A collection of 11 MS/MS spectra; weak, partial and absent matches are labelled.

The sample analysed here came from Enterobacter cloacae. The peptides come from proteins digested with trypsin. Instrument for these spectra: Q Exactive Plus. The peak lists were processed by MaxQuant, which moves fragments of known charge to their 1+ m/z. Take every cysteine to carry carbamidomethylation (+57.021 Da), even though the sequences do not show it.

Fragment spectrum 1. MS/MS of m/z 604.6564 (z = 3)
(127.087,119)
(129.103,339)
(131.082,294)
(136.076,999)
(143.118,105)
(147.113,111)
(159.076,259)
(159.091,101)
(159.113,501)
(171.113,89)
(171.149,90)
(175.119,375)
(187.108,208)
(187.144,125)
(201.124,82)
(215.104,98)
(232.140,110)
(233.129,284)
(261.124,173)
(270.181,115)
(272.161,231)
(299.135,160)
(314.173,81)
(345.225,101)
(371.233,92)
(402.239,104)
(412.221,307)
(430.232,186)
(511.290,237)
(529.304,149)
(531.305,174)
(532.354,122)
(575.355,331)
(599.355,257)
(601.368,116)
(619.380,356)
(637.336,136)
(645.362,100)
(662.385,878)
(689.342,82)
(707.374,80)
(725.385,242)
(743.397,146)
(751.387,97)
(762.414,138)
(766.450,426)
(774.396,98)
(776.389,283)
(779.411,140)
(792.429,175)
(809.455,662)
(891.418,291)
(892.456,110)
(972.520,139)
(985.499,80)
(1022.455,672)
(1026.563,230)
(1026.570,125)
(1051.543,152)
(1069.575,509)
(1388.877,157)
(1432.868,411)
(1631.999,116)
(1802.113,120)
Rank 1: SATGLVVDPYFSGTK(+43.01)VK (fairly high, 90%)
Fragment assignments: y1 (147.113), y5 (575.355), y6 (662.385), y7 (809.455), y8 (972.520), y9 (1069.575), b2 (159.076), b5 (430.232), b6 (529.304), b8 (743.397), y1-H2O (129.103), y6-NH3 (645.362), y7-NH3 (792.429), b4-H2O (299.135), b5-H2O (412.221), b6-H2O (511.290), b8-H2O (725.385), b10-H2O (985.499), a2 (131.082), a5 (402.239), internal-GL-CO (143.118), internal-GL (171.113), internal-VD-CO (187.108), internal-VD (215.104), internal-PY-CO (233.129), internal-PY (261.124), internal-GLV (270.181), internal-TGL (272.161), internal-VVD (314.173), internal-TGLV (371.233), immonium Y (136.076)

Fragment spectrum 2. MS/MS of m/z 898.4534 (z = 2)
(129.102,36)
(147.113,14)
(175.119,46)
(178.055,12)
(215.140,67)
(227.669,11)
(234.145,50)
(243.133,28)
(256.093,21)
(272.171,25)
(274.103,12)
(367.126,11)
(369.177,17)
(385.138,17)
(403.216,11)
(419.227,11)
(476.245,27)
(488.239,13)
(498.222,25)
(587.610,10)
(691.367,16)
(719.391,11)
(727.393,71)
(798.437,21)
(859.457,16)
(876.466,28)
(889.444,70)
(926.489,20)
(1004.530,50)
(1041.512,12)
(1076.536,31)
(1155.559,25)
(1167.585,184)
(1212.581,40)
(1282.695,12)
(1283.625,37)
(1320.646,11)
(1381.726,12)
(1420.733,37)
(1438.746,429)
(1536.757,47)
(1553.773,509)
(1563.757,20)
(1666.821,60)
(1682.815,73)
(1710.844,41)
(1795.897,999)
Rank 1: LEN(+0.98)GTIYQRPFGGQSK (high, 99%)
Fragment assignments: y1 (147.113), y2 (234.145), y4 (419.227), y5 (476.245), y8 (876.466), y9 (1004.530), y10 (1167.585), y12 (1381.726), y12++ (691.367), y13 (1438.746), y14 (1553.773), y15 (1682.815), b2 (243.133), b9 (1076.536), b11 (1320.646), y1-H2O (129.102), y13-H2O (1420.733), y14-NH3 (1536.757), b5-H2O (498.222), a2 (215.140), p-H2O++ (889.444), p (1795.897), internal-N(+0.98)GT-H2O (256.093), internal-N(+0.98)GT (274.103)

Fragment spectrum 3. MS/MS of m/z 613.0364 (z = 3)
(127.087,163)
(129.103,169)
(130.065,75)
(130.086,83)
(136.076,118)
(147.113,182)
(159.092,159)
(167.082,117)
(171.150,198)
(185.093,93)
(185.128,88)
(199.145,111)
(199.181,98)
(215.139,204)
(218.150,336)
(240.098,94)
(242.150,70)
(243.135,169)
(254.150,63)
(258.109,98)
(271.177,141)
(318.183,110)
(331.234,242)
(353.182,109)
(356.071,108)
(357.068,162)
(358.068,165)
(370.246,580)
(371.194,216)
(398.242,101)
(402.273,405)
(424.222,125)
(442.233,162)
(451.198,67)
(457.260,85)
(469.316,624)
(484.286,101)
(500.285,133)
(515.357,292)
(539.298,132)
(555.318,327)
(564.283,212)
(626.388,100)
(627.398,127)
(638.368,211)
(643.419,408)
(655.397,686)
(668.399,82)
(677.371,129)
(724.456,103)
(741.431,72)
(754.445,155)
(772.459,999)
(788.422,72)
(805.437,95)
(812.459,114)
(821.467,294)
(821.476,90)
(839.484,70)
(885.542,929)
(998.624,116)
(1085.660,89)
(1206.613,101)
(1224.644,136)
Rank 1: (+43.01)-VVKVWPSILEQIAIAK (low, 45%); else VVK(+43.01)VWPSILEQIAIAK (low, 40%)
These differ only in where the modification sits.
Fragment assignments, assuming the first: y1 (147.113), y2 (218.150), y3 (331.234), y4 (402.273), y5 (515.357), y6 (643.419), y7 (772.459), y8 (885.542), y9 (998.624), y10 (1085.660), b2 (242.150), b3 (370.246), b4 (469.316), b5 (655.397), b7 (839.484), y1-H2O (129.103), y1-NH3 (130.086), y6-NH3 (626.388), y7-H2O (754.445), b5-NH3 (638.368), b7-H2O (821.467), a5 (627.398), internal-PS-H2O (167.082), internal-PS (185.093), internal-IA (185.128), internal-LE-CO (215.139), internal-EQ-H2O (240.098), internal-LE (243.135), internal-EQ (258.109), internal-LEQ-H2O (353.182), internal-LEQ (371.194), internal-EQIA (442.233), internal-ILEQ (484.286), immonium W (159.092)

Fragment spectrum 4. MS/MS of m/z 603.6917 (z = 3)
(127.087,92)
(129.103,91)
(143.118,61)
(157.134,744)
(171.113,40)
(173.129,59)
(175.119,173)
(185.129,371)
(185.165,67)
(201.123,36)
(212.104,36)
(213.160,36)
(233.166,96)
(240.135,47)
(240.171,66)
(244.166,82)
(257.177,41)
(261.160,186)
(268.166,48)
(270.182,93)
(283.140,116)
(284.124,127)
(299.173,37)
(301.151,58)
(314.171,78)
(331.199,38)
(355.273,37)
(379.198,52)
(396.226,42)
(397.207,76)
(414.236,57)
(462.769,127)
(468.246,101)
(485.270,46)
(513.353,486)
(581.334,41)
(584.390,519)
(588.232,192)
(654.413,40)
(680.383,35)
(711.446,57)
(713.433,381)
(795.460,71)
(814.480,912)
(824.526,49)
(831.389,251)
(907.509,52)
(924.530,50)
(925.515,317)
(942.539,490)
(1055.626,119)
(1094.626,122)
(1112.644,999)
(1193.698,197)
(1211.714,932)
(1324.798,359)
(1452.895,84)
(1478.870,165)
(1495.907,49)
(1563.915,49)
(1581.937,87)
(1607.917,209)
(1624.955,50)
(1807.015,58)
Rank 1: ALEK(+43.01)IVGLQTEAPLKR (fairly high, 90%)
Fragment assignments: y1 (175.119), y4 (513.353), y4++ (257.177), y5 (584.390), y6 (713.433), y7 (814.480), y8 (942.539), y9 (1055.626), y10 (1112.644), y11 (1211.714), y12 (1324.798), y13 (1495.907), y14 (1624.955), b2 (185.129), b3 (314.171), b4 (485.270), y8-H2O (924.530), y8-NH3 (925.515), y8-H2O++ (462.769), y10-H2O (1094.626), y11-H2O (1193.698), y13-NH3 (1478.870), y14-NH3 (1607.917), b4-NH3 (468.246), b5-NH3 (581.334), a2 (157.134), internal-GL-CO (143.118), internal-GL (171.113), internal-IV-CO (185.165), internal-IV (213.160), internal-IVG (270.182), internal-EK(+43.01)-H2O (283.140), internal-GLQ (299.173), internal-EK(+43.01) (301.151), internal-LEK(+43.01)-H2O (396.226), internal-LEK(+43.01) (414.236)

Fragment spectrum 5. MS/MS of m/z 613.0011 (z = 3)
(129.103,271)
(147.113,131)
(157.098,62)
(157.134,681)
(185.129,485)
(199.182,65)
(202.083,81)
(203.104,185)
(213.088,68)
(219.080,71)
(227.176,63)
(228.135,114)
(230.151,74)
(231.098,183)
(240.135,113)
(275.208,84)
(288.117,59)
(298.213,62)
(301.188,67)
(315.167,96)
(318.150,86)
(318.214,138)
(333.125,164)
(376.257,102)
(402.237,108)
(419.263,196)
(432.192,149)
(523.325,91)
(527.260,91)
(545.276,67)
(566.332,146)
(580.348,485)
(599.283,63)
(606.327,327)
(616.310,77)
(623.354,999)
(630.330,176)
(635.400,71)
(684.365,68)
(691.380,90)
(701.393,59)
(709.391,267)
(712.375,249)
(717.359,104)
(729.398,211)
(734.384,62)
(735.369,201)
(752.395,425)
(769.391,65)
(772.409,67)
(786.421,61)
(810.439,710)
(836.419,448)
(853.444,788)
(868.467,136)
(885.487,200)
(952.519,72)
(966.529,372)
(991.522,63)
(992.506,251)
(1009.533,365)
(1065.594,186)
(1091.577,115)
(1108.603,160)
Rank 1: ALLNSMVVGVTEGFTK(+43.01)K (fairly high, 90%)
Fragment assignments: y1 (147.113), y2 (318.214), y3 (419.263), y4 (566.332), y5 (623.354), y6 (752.395), y7 (853.444), y8 (952.519), y9 (1009.533), y10 (1108.603), b2 (185.129), b3 (298.213), b6 (630.330), b7 (729.398), b9 (885.487), y1-H2O (129.103), y2-NH3 (301.188), y3-NH3 (402.237), y5-NH3 (606.327), y6-H2O (734.384), y6-NH3 (735.369), y7-NH3 (836.419), y9-H2O (991.522), y9-NH3 (992.506), y10-NH3 (1091.577), b7-NH3 (712.375), b9-NH3 (868.467), a2 (157.134), a7 (701.393), internal-VG (157.098), internal-LL-CO (199.182), internal-NS (202.083), internal-TE-CO (203.104), internal-TE-H2O (213.088), internal-SM (219.080), internal-LL (227.176), internal-LN (228.135), internal-TE (231.098), internal-TEG (288.117), internal-LNS (315.167), internal-SMV (318.150), internal-NSM (333.125), internal-NSMV (432.192)

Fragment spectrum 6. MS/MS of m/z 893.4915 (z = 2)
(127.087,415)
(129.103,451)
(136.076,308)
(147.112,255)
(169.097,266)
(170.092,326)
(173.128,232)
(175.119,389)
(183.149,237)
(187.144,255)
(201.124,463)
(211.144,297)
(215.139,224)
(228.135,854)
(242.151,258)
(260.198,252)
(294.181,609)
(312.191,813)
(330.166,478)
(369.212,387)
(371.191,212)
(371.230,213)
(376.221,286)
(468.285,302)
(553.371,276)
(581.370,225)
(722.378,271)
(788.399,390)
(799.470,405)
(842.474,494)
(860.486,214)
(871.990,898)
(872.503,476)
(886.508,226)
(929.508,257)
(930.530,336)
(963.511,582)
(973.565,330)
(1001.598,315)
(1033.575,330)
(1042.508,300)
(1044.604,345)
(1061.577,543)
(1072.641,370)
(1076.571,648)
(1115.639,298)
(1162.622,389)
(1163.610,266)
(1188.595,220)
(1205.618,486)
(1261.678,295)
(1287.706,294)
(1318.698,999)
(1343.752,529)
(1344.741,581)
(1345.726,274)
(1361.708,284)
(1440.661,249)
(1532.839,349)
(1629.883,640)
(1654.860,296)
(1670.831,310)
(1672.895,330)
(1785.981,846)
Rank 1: LPTLGVEFSGPGAK(+43.01)ELK (medium, 75%)
Fragment assignments: y1 (147.112), y2 (260.198), y8 (842.474), y9 (929.508), y10 (1076.571), y11 (1205.618), y13 (1361.708), y16 (1672.895), b2 (211.144), b3 (312.191), b6 (581.370), y1-H2O (129.103), y3-H2O (371.230), y11-NH3 (1188.595), y16-H2O (1654.860), b3-H2O (294.181), a2 (183.149), a6 (553.371), p (1785.981), internal-PTLG (369.212), internal-PTLGV (468.285)

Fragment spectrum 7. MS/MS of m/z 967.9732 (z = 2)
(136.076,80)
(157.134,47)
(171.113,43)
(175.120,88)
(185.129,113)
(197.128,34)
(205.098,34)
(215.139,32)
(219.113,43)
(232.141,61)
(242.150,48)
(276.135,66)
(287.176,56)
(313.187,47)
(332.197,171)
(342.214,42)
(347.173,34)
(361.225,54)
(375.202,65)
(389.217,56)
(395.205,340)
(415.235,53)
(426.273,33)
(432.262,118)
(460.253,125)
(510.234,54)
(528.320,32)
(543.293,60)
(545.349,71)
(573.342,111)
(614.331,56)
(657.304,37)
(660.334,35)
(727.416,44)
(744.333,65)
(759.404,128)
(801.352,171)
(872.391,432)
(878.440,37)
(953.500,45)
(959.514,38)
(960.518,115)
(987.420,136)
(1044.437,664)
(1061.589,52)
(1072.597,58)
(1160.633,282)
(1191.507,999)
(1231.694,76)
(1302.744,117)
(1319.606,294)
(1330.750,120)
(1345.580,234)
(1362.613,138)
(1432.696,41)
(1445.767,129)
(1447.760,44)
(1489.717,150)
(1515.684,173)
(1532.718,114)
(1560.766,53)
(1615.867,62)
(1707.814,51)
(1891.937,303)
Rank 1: LAFAGLK(+43.01)FGDAGSFDYGR (fairly high, 90%)
Fragment assignments: y1 (175.120), y2 (232.141), y3 (395.205), y4 (510.234), y5 (657.304), y6 (744.333), y7 (801.352), y8 (872.391), y9 (987.420), y10 (1044.437), y11 (1191.507), y12 (1362.613), y14 (1532.718), b2 (185.129), b3 (332.197), b5 (460.253), b6 (573.342), y12-NH3 (1345.580), y14-NH3 (1515.684), b7-NH3 (727.416), a2 (157.134), a5 (432.262), a6 (545.349), internal-GL (171.113), internal-FG (205.098), internal-AF (219.113), internal-AGL (242.150), internal-FAG (276.135), internal-GLK(+43.01) (342.214), internal-AFAG (347.173), internal-FAGL (389.217), immonium Y (136.076)

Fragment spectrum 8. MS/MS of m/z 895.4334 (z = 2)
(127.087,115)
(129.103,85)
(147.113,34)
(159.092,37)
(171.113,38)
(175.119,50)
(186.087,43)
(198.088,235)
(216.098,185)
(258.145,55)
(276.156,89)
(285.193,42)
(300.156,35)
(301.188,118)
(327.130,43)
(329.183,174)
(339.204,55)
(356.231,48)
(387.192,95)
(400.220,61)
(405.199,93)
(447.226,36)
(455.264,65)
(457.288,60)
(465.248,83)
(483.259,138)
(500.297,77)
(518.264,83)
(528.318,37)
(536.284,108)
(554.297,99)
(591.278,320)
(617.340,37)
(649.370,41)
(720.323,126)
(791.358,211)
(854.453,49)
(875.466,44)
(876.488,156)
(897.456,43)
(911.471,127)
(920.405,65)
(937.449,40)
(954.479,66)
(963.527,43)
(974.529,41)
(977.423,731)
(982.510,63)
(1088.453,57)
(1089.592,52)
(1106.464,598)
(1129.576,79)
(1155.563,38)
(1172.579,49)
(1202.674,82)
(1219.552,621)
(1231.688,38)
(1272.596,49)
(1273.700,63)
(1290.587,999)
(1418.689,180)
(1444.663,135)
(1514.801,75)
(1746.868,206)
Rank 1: GSALK(+43.01)ALEGEAEWEEK (fairly high, 90%)
Fragment assignments: y1 (147.113), y2 (276.156), y3 (405.199), y4 (591.278), y5 (720.323), y6 (791.358), y7 (920.405), y8 (977.423), y9 (1106.464), y10 (1219.552), y11 (1290.587), b3 (216.098), b4 (329.183), y1-H2O (129.103), y2-H2O (258.145), y3-H2O (387.192), y9-H2O (1088.453), y12-NH3 (1444.663), b3-H2O (198.088), b5-NH3 (483.259), b6-NH3 (554.297), a4 (301.188), internal-LK(+43.01) (285.193), internal-LEG (300.156), internal-ALK(+43.01) (356.231), immonium W (159.092)

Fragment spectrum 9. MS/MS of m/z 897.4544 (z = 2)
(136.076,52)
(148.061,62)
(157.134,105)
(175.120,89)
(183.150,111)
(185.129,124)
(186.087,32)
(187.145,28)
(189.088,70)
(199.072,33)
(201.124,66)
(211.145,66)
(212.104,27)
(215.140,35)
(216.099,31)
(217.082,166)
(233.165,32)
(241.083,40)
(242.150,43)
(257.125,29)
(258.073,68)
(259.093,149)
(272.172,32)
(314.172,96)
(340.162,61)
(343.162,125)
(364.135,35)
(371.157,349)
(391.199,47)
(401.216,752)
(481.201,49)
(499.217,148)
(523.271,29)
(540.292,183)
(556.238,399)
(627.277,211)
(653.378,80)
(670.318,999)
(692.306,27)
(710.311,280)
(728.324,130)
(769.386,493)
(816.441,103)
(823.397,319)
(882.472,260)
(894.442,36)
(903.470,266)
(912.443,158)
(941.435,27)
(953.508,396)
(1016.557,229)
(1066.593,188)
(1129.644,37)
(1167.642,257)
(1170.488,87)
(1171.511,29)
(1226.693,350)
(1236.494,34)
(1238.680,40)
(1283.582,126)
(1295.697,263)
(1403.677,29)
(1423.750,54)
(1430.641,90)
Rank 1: (+27.99)-NDLQGATLAIVPGDPER (fairly high, 90%)
Fragment assignments: y1 (175.120), y3 (401.216), y6 (670.318), y7 (769.386), y8 (882.472), y9 (953.508), y10 (1066.593), y11 (1167.642), y12 (1238.680), y13 (1295.697), y14 (1423.750), b2 (258.073), b3 (371.157), b4 (499.217), b5 (556.238), b6 (627.277), b7 (728.324), b9 (912.443), b4-H2O (481.201), b7-H2O (710.311), b8-H2O (823.397), b9-H2O (894.442), a3 (343.162), internal-LA-CO (157.134), internal-LA (185.129), internal-QG (186.087), internal-TL-CO (187.145), internal-TL (215.140), internal-LQ (242.150), internal-QGA (257.125)

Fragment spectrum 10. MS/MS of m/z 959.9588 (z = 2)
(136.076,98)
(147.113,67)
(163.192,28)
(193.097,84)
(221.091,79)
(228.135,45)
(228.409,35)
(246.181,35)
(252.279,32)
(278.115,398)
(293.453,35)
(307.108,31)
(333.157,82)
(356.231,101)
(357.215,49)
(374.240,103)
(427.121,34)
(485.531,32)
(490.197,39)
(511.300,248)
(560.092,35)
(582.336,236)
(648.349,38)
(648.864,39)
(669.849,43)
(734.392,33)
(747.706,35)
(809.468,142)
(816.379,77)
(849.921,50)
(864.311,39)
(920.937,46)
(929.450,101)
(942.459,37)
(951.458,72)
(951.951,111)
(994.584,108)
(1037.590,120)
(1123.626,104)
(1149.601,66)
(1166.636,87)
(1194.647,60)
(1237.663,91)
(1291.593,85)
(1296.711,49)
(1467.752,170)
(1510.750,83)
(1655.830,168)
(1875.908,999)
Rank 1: GYGMGDTAEGK(+43.01)NIAHQVK (fairly high, 90%)
Fragment assignments: y1 (147.113), y2 (246.181), y3 (374.240), y4 (511.300), y5 (582.336), y7 (809.468), y9 (1037.590), y10 (1166.636), y11 (1237.663), y12++ (669.849), y14 (1510.750), y16++ (849.921), b2 (221.091), b3 (278.115), y3-H2O (356.231), y3-NH3 (357.215), y10-NH3 (1149.601), b9-H2O (864.311), a2 (193.097), p-NH3++ (951.458), internal-NI (228.135), immonium Y (136.076), p-NH3++ isotope (951.951)

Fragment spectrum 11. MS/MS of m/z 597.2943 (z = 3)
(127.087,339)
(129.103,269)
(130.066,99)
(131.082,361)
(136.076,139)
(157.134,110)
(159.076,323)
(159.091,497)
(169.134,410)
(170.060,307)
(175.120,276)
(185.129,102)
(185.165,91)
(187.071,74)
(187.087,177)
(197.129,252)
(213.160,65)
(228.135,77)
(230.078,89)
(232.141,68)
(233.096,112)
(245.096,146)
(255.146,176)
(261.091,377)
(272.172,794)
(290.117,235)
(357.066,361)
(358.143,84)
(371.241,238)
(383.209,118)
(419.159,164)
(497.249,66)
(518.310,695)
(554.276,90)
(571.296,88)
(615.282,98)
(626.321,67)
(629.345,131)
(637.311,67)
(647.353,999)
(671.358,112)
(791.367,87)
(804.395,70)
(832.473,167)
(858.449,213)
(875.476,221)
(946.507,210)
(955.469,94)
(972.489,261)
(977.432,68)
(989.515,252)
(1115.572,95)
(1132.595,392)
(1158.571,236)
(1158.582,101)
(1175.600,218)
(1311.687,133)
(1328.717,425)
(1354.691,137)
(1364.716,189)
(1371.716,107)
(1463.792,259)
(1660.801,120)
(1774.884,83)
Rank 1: SAMEPVWNGK(+43.01)EFVPR (fairly high, 90%)
Fragment assignments: y1 (175.120), y2 (272.172), y3 (371.241), y4 (518.310), y5 (647.353), y7 (875.476), y8 (989.515), y9 (1175.600), y11 (1371.716), b2 (159.076), b3 (290.117), b4 (419.159), b6 (615.282), y2-NH3 (255.146), y5-H2O (629.345), y7-NH3 (858.449), y8-NH3 (972.489), y9-NH3 (1158.571), y11-NH3 (1354.691), a2 (131.082), internal-PV-CO (169.134), internal-PV (197.129), internal-ME-CO (233.096), internal-ME (261.091), internal-MEP (358.143), internal-PVW (383.209), internal-PVWN (497.249), internal-PVWNG (554.276), immonium W (159.091)